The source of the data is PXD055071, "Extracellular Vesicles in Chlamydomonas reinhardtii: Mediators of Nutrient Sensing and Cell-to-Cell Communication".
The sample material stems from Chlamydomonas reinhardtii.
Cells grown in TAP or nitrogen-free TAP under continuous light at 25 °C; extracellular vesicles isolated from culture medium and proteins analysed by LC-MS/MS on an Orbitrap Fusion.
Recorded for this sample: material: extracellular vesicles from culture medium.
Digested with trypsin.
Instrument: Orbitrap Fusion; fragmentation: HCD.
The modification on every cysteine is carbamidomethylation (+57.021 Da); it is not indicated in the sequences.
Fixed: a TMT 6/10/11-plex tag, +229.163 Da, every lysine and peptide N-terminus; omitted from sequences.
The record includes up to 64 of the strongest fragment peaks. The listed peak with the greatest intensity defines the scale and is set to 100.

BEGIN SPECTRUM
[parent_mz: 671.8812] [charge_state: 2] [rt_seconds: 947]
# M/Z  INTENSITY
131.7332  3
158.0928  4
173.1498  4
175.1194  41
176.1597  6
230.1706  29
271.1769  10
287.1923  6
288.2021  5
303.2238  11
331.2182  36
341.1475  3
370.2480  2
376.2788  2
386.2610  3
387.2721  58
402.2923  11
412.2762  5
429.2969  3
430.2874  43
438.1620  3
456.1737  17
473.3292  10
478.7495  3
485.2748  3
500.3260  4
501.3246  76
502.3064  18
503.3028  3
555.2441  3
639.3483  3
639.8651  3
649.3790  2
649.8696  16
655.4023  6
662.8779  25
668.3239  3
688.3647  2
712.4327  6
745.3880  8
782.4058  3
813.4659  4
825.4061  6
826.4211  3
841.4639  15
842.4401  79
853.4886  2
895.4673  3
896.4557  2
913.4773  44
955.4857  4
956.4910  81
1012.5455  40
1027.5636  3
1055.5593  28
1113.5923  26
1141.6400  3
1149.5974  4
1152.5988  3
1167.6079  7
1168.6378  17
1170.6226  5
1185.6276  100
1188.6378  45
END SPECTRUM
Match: TVAPGGEDVLR, 99%
PTMs: only the fixed ones; Molecular formula: C55[13C]4H100N15[15N]O19; Theoretical neutral mass: 1341.7455 Da; Precursor error: +1.7 ppm; Bonds covered: 9 of 10; Source protein: Coatomer subunit alpha (CHLRE_13g565850v5, A0A2K3CZA0); Residues: 171-181; Species: Chlamydomonas reinhardtii; Precursor neutral mass: 1341.748 Da
Fragment annotation: 956.4910 is b8 | 842.4401 is y8 | 501.3246 is b3 | 387.2721 is y3 | 913.4773 is y9 | 430.2874 is b2 | 175.1194 is y1 | 1012.5455 is y10 | 331.2182 is b1 | 230.1706 is intact tag | 1055.5593 is b9 | 662.8779 is parent-H2O 2+ | 456.1737 is int(PGGED) | 1168.6378 is b10 | 841.4639 is b7 | 303.2238 is a1 | 402.2923 is a2 | 271.1769 is y2-NH3 | 473.3292 is a3 | 745.3880 is y7 | 655.4023 is b5 | 825.4061 is y8-NH3 | 412.2762 is b2-H2O | 288.2021 is y2 | 158.0928 is y1-NH3 | 813.4659 is a7 | 895.4673 is y9-H2O | 555.2441 is int(PGGEDV) | 1027.5636 is a9 | 341.1475 is int(PGGE) | 485.2748 is y4-NH3 | 688.3647 is y6 | 896.4557 is y9-NH3 | 370.2480 is y3-NH3